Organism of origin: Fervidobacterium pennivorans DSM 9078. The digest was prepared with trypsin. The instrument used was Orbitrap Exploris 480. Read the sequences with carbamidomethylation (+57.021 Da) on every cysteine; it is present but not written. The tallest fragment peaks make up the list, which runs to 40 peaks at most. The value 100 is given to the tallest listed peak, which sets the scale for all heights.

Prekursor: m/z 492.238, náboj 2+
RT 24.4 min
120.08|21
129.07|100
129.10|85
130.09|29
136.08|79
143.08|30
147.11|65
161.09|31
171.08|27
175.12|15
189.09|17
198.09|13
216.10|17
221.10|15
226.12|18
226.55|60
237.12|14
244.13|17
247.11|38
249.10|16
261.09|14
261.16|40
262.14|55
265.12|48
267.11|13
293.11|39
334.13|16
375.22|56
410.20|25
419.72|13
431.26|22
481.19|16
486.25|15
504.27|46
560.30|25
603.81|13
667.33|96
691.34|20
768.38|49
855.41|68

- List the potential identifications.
  GASTYELDK (prob. 0.99)

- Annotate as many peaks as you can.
  b2+ = 129.07; y1-H2O+ = 129.10; y1-NH3+ = 130.09; Y immonium = 136.08; y1+ = 147.11; ST-CO internal = 161.09; ST-H2O internal = 171.08; ST internal = 189.09; b3-H2O+ = 198.09; b3+ = 216.10; TY-CO internal = 237.12; y2-H2O+ = 244.13; TY-H2O internal = 247.11; y2+ = 262.14; TY internal = 265.12; YE internal = 293.11; y3+ = 375.22; STYE internal = 481.19; y4-H2O+ = 486.25; y4+ = 504.27; y5+ = 667.33; y6+ = 768.38; y7+ = 855.41

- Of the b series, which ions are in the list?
  b2 and b3.

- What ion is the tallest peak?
  m/z 129.07 is due to b2+, that is, the first 2 residues (GA), charge 1+.